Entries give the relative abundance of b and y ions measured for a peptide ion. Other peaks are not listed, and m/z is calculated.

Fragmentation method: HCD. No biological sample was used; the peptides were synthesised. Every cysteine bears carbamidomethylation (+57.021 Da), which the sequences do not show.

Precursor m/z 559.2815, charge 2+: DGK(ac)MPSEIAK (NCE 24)
147.113 ... 110 <y1>
173.056 ... 10 <b2>
218.150 ... 50 <y2>
343.161 ... 950 <b3>
473.257 ... 110 <y8^2>
474.202 ... 110 <b4>
501.768 ... 20 <y9^2>
547.309 ... 20 <y5>
644.361 ... 1000 <y6>
775.402 ... 680 <y7>
900.413 ... 30 <b8>

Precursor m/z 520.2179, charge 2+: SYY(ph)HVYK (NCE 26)
147.113 ... 300 <y1>
251.103 ... 210 <b2>
310.176 ... 290 <y2>
395.170 ... 170 <y5^2>
409.245 ... 80 <y3>
476.702 ... 430 <y6^2>
494.132 ... 90 <b3>
546.303 ... 150 <y4>
631.191 ... 200 <b4>
730.260 ... 330 <b5>
789.333 ... 1000 <y5>
893.323 ... 290 <b6>
952.396 ... 60 <y6>

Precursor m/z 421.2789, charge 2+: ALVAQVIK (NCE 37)
147.113 ... 594 <y1>
185.128 ... 1000 <b2>
260.197 ... 719 <y2>
284.197 ... 94 <b3>
359.265 ... 438 <y3>
487.324 ... 188 <y4>
558.361 ... 812 <y5>
657.429 ... 562 <y6>

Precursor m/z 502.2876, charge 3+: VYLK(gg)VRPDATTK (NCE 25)
147.113 ... 20 <y1>
248.160 ... 10 <y2>
263.139 ... 120 <b2>
420.245 ... 30 <y4>
437.269 ... 20 <b6^2>
444.251 ... 70 <y8^2>
565.320 ... 170 <y9^2>
618.361 ... 10 <b4>
621.862 ... 1000 <y10^2>
632.325 ... 30 <y6>
703.394 ... 520 <y11^2>

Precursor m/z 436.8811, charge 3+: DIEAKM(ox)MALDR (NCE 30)
175.119 ... 680 <y1>
229.118 ... 410 <b2>
290.146 ... 231 <y2>
358.161 ... 77 <b3>
376.675 ... 13 <y6^2>
403.230 ... 782 <y3>
429.198 ... 77 <b4>
440.723 ... 500 <y7^2>
474.267 ... 769 <y4>
476.241 ... 436 <y8^2>
540.762 ... 346 <y9^2>
557.293 ... 90 <b5>
597.305 ... 13 <y10^2>
605.308 ... 1000 <y5>
704.328 ... 115 <b6>
752.343 ... 641 <y6>
880.438 ... 64 <y7>

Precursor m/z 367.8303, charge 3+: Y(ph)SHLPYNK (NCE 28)
147.113 ... 360 <y1>
261.156 ... 560 <y2>
386.211 ... 120 <y6^2>
424.219 ... 480 <y3>
429.727 ... 200 <y7^2>
468.128 ... 1000 <b3>
521.272 ... 730 <y4>
581.212 ... 680 <b4>
634.356 ... 230 <y5>
678.265 ... 30 <b5>

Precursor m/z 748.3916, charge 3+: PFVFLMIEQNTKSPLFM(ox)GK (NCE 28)
147.113 ... 50 <y1>
204.134 ... 70 <y2>
245.128 ... 1000 <b2>
344.197 ... 580 <b3>
351.170 ... 70 <y3>
491.265 ... 250 <b4>
498.238 ... 80 <y4>
512.778 ... 20 <y9^2>
569.800 ... 30 <y10^2>
604.349 ... 200 <b5>
633.829 ... 90 <y11^2>
698.350 ... 140 <y12^2>
708.375 ... 190 <y6>
735.390 ... 130 <b6>
754.893 ... 300 <y13^2>
795.407 ... 200 <y7>
820.413 ... 570 <y14^2>
876.955 ... 500 <y15^2>
923.502 ... 70 <y8>
950.489 ... 810 <y16^2>
977.516 ... 30 <b8>
1000.023 ... 780 <y17^2>
1073.557 ... 220 <y18^2>
1138.593 ... 60 <y10>
1395.694 ... 30 <y12>

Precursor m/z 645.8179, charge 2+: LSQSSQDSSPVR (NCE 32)
175.119 ... 120 <y1>
201.123 ... 130 <b2>
274.187 ... 20 <y2>
329.182 ... 50 <b3>
371.240 ... 300 <y3>
394.698 ... 10 <y7^2>
416.214 ... 60 <b4>
438.215 ... 10 <y8^2>
458.272 ... 190 <y4>
503.246 ... 10 <b5>
545.304 ... 450 <y5>
545.760 ... 70 <y10^2>
589.276 ... 40 <y11^2>
660.331 ... 420 <y6>
788.390 ... 320 <y7>
875.422 ... 580 <y8>
962.454 ... 1000 <y9>
1090.512 ... 150 <y10>
1177.544 ... 130 <y11>

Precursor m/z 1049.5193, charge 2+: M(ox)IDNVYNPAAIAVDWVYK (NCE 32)
147.113 ... 70 <y1>
261.127 ... 350 <b2>
310.176 ... 330 <y2>
376.154 ... 310 <b3>
409.245 ... 140 <y3>
490.197 ... 530 <b4>
589.265 ... 920 <b5>
595.324 ... 430 <y4>
616.837 ... 20 <y11^2>
710.351 ... 400 <y5>
752.328 ... 100 <b6>
755.390 ... 40 <y13^2>
809.419 ... 240 <y6>
866.371 ... 50 <b7>
880.456 ... 470 <y7>
993.540 ... 220 <y8>
1064.578 ... 210 <y9>
1105.498 ... 30 <b10>
1135.615 ... 90 <y10>
1218.582 ... 30 <b11>
1232.667 ... 1000 <y11>
1346.710 ... 320 <y12>
1509.774 ... 350 <y13>
1608.842 ... 50 <y14>
1722.885 ... 30 <y15>

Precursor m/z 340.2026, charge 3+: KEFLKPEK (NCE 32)
147.113 ... 300 <y1>
258.145 ... 400 <b2>
373.208 ... 1000 <y3>
405.213 ... 500 <b3>
436.747 ... 400 <b7^2>
501.303 ... 200 <y4>
614.387 ... 100 <y5>
743.445 ... 300 <b6>

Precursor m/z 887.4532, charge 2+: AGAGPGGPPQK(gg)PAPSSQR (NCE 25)
175.119 ... 120 <y1>
303.178 ... 40 <y2>
390.210 ... 60 <y3>
411.199 ... 50 <b6>
468.220 ... 140 <b7>
565.273 ... 40 <b8>
574.294 ... 390 <y5>
645.331 ... 70 <y6>
653.847 ... 870 <y11^2>
682.357 ... 140 <y12^2>
742.384 ... 1000 <y7>
759.395 ... 900 <y14^2>
787.905 ... 590 <y15^2>
790.384 ... 80 <b10>
823.424 ... 300 <y16^2>
851.935 ... 100 <y17^2>
984.522 ... 160 <y8>
1032.522 ... 620 <b11>
1200.612 ... 290 <b13>
1209.633 ... 220 <y10>
1306.686 ... 440 <y11>
1363.708 ... 110 <y12>